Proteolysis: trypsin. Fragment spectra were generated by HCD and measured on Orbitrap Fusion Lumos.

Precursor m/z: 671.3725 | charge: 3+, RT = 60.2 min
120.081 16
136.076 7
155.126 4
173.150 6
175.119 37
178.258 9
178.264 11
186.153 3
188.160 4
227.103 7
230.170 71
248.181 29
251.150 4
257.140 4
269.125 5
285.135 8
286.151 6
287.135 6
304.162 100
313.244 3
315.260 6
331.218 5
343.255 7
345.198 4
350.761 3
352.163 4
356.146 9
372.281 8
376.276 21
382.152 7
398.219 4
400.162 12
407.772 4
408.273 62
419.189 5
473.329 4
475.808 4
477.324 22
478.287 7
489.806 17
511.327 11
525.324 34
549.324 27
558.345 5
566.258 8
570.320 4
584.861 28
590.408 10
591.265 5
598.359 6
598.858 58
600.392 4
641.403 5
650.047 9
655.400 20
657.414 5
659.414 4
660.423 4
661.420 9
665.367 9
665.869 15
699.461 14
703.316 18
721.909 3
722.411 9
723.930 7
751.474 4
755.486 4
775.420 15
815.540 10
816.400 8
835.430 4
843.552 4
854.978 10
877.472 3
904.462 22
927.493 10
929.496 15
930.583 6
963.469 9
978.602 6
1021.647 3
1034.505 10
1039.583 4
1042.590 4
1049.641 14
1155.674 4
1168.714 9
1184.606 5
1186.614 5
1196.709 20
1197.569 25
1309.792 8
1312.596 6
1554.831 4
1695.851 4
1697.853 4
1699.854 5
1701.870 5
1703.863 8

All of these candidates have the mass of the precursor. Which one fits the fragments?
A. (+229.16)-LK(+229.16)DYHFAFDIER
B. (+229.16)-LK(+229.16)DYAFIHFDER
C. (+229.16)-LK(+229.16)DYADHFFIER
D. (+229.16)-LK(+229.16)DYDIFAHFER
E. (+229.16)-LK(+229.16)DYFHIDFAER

(+229.16)-LK(+229.16)DYAFIHFDER, candidate B.

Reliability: secure
Annotated peaks: 120.081 -> Imm-F, 136.076 -> Imm-Y, 175.119 -> y1, 230.170 -> whole tag, 251.150 -> int(IH), 257.140 -> int(HF-CO), 285.135 -> int(HF), 286.151 -> y2-H2O, 287.135 -> y2-NH3, 304.162 -> y2, 315.260 -> a1, 343.255 -> b1, 350.761 -> b2++, 352.163 -> y5++, 398.219 -> int(FIH), 400.162 -> int(HFD), 408.273 -> b3++, 419.189 -> y3, 489.806 -> b4++, 525.324 -> b5++, 566.258 -> y4, 598.858 -> b6++, 655.400 -> b7++, 665.367 -> precursor-H2O+++, 703.316 -> y5, 723.930 -> b8++, 815.540 -> b3, 816.400 -> y6, 835.430 -> y11++, 854.978 -> b10++, 963.469 -> y7, 978.602 -> b4, 1021.647 -> a5, 1034.505 -> y8, 1049.641 -> b5, 1168.714 -> a6, 1196.709 -> b6, 1197.569 -> y9, 1309.792 -> b7, 1312.596 -> y10